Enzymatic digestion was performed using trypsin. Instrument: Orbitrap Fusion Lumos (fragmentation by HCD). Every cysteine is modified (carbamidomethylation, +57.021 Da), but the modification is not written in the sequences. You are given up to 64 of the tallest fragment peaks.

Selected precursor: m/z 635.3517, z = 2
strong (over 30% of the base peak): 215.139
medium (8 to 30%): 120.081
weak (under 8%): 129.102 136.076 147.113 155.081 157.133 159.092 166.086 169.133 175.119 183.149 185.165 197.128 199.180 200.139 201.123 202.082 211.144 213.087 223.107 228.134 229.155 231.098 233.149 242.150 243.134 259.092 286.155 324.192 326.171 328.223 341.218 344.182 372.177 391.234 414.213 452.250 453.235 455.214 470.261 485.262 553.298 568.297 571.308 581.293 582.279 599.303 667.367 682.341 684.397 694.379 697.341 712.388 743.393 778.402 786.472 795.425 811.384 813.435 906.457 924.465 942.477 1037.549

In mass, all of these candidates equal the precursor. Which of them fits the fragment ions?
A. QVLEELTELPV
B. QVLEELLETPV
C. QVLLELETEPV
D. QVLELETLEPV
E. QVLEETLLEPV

A, peptide QVLEELTELPV. Count the b and y ions that match: 9 for A, 6 for B, 4 for C, 7 for D and 7 for E.

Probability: 99%
Interpreted peaks: y2 = 215.139, y3 = 328.223, b2 = 228.134, b3 = 341.218, b4 = 470.261, b5 = 599.303, b6 = 712.388, b7 = 813.435, b8 = 942.477, y2-H2O = 197.128, b3-NH3 = 324.192, b4-H2O = 452.250, b4-NH3 = 453.235, b5-H2O = 581.293, b5-NH3 = 582.279, b6-H2O = 694.379, b7-H2O = 795.425, b8-H2O = 924.465, b9-H2O = 1037.549, a2 = 200.139, a5 = 571.308, a6 = 684.397, internal LP-CO = 183.149, internal LP = 211.144, internal TE-H2O = 213.087, internal TE = 231.098, internal LE = 243.134, internal EE = 259.092, internal ELT-H2O = 326.171, internal ELT = 344.182, internal LEE = 372.177, internal LEEL = 485.262